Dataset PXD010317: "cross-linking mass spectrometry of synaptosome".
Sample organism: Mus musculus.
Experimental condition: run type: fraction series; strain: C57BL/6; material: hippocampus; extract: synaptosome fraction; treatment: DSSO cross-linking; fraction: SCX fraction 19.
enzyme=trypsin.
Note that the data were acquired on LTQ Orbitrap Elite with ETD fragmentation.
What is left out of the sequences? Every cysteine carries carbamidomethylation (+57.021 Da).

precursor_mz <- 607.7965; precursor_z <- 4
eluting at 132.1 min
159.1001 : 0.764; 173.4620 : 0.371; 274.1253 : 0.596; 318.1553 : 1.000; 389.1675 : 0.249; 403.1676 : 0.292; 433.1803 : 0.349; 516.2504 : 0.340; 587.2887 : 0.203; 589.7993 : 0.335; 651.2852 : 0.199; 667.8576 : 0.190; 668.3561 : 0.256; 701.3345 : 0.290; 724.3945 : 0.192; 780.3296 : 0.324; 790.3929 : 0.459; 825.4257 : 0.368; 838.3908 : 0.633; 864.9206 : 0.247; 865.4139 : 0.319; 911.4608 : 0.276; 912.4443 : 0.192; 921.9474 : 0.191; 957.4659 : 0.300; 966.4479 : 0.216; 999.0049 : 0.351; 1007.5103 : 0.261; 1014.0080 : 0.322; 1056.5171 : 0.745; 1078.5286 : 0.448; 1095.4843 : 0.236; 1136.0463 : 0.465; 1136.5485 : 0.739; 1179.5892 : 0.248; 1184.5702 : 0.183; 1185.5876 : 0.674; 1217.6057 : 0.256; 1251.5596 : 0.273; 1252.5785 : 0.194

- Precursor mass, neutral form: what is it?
  With 1.00728 as the proton mass, (m/z − 1.00728) × 4 = 2427.157 Da.

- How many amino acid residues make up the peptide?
  Residue count: 20.

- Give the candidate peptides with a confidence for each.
  WNDFAEDSLRVIQHNALEDR
Estimated probability: 99%
Competing matches: none found

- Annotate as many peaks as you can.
  159.10 is z1, 274.13 is z2, 318.16 is c2, 403.17 is z3, 433.18 is c3, 516.25 is z4, 587.29 is z5, 589.80 is z10++, 651.29 is c5, 667.86 is z11++, 668.36 is z11++ 13C, 701.33 is z6, 724.39 is z12++, 780.33 is c6, 825.43 is z14++, 838.39 is z7, 864.92 is c14++, 921.95 is c15++, 957.47 is c16++, 966.45 is z8, 999.00 is z17++, 1014.01 is c17++, 1056.52 is z18++, 1078.53 is c18++, 1095.48 is c9, 1136.05 is c19++, 1136.55 is c19++ 13C, 1251.56 is c10

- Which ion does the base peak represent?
  The peak at m/z 318.1553 comes from c2, that is, the first 2 residues (WN), charge 1+.

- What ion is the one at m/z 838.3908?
  m/z 838.3908 is due to z7, that is, the last 7 residues (HNALEDR), charge 1+.

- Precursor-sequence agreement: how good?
  Error +0.1 ppm vs. calculated m/z 607.7965.

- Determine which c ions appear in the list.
  c2, c3, c5, c6, c9, c10, c14, c15, c16, c17, c18 and c19.